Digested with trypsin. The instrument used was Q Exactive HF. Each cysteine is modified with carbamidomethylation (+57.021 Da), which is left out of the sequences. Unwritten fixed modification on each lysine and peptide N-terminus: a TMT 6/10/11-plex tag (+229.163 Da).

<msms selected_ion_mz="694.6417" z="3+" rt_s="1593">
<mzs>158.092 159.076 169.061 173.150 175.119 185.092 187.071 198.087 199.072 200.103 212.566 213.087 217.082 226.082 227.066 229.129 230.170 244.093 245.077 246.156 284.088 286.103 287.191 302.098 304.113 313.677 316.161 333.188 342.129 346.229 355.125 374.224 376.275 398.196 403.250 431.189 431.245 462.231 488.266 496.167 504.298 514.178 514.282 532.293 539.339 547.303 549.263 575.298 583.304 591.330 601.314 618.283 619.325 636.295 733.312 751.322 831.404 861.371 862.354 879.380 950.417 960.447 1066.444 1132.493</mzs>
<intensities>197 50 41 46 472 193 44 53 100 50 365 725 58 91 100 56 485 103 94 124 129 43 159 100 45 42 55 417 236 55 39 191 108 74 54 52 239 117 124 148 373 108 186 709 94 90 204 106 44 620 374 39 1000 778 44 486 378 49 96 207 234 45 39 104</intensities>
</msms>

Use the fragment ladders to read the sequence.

The precursor ion at m/z 694.6417 carries charge 3+, so its neutral mass is 2080.903 Da.

Take water plus a proton (19.018) as the start and read the y series from the C-terminus:
y1 175.119: +156.101 = R
y2 246.156: +71.037 = A
y3 333.188: +87.032 = S
y4 462.231: +129.043 = E
y5 549.263: +87.032 = S
y6 636.295: +87.032 = S
y7 751.322: +115.027 = D
y8 879.380: +128.058 = Q
y9 950.417: +71.037 = A
From the last y ion to the whole peptide (MH+): 1131.49 = a gap, not read here

With a proton (1.007) as the starting point, the b ladder from the N-terminus reads:
b1 287.191: +286.184 = G with the terminal +229.16
b2 374.224: +87.033 = S
b3 431.245: +57.021 = G
b4 532.293: +101.048 = T
b5 619.325: +87.032 = S
b7 831.404: +212.079 = possibly D + P
b8 960.447: +129.043 = E
b10 1132.493: +172.046 = possibly D + G

Sequence with mass gaps: GSGTS<gap 212.079>E<gap 172.046>AQDSSESAR.

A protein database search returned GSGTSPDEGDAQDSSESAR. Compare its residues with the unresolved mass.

212.079 Da is PD, whose residues add up to 212.080.
172.046 Da is GD, whose residues add up to 172.048.
Whole peptide: calculated 2080.898 Da, measured 2080.903.

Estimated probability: 99%
Peak labels: 158.092 (y1-NH3), 159.076 (internal-GT), 169.061 (internal-EG-H2O), 175.119 (y1), 185.092 (internal-SP), 187.071 (internal-EG), 199.072 (internal-SE-H2O), 200.103 (internal-AQ), 213.087 (internal-PD), 217.082 (internal-SE), 227.066 (internal-DE-H2O), 229.129 (y2-NH3), 230.170 (tag ion), 244.093 (internal-QD), 245.077 (internal-DE), 246.156 (y2), 284.088 (internal-DEG-H2O), 286.103 (internal-SSE-H2O), 287.191 (b1), 302.098 (internal-DEG), 304.113 (internal-SSE), 316.161 (y3-NH3), 333.188 (y3), 342.129 (internal-PDE), 346.229 (a2), 374.224 (b2), 403.250 (a3), 431.189 (y8-H2O^2), 431.245 (b3), 462.231 (y4), 504.298 (a4), 514.178 (internal-PDEGD), 514.282 (b4-H2O), 532.293 (b4), 549.263 (y5), 591.330 (a5), 601.314 (b5-H2O), 618.283 (y6-H2O), 619.325 (b5), 636.295 (y6), 733.312 (y7-H2O), 751.322 (y7), 831.404 (b7), 861.371 (y8-H2O), 862.354 (y8-NH3), 879.380 (y8), 950.417 (y9), 960.447 (b8), 1132.493 (b10)